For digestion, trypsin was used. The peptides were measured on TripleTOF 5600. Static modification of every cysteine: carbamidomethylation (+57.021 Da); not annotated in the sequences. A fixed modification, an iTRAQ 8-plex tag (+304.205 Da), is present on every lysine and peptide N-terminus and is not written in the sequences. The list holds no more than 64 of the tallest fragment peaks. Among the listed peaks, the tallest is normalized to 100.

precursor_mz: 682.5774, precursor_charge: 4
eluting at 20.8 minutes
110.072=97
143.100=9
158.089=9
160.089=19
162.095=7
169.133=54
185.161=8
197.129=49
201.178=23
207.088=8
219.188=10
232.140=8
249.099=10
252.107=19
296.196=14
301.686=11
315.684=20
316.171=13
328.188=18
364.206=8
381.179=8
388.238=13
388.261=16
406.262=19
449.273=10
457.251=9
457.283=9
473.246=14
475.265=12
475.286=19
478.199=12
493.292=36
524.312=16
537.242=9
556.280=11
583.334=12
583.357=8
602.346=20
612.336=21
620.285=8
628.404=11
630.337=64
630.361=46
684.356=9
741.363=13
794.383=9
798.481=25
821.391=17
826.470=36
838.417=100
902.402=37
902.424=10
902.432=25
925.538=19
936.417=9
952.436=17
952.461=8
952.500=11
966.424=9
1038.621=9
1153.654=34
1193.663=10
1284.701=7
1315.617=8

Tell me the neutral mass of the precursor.
M = (m/z − 1.00728) × 4 = 2726.280 Da.

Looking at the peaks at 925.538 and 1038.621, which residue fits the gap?
Spacing 113.083 -> leucine or isoleucine (L/I), residue mass 113.084.

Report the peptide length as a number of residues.
It has 22 residues.

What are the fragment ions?
110.07,imm. H
158.09,y1-NH3
296.20,int(PVV)
315.68,b3++
328.19,int(VID)
364.21,b4++
406.26,b1
473.25,y5-CH4SO
475.29,b2-H2O
493.29,b2
524.31,int(PVVID)
537.24,y5
602.35,a3
612.34,b3-H2O
620.29,y6-CH4SO
630.36,b3
798.48,a5
826.47,b5
925.54,b6
966.42,y9
1038.62,b7
1153.65,b8
1284.70,b9

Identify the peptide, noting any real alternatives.
TSHPVVIDMPEHNPGQM[+15.9949]GGTM[+15.9949]R (strong, 95%)

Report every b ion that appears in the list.
b1, b2, b3, b4, b5, b6, b7, b8 and b9.

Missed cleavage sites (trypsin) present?
Zero missed sites.

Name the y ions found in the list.
y5 and y9.

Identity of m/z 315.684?
m/z 315.684 is b3++: the first 3 residues (TSH), charge 2+.